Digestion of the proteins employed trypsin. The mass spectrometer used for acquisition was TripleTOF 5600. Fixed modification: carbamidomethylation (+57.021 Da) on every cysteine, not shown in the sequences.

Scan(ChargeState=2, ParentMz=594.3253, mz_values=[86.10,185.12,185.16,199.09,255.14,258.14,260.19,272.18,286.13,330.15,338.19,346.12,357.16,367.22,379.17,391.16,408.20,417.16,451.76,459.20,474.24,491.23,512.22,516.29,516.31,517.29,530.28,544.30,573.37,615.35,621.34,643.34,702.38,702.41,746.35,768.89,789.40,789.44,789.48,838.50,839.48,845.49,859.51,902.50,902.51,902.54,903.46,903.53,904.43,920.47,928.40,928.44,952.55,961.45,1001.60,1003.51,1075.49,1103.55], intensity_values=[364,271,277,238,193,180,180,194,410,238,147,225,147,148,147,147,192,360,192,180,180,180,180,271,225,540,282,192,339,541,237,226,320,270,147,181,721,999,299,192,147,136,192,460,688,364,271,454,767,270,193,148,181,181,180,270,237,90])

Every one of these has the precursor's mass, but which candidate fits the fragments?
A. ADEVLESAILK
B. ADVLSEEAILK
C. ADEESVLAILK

B.

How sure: 99%
Ions assigned: 573.37 y5+ | 702.41 y6+ | 789.44 y7+ | 902.51 y8+ | 451.76 y8++ | 1001.60 y9+ | 286.13 b3+ | 86.10 L/I immonium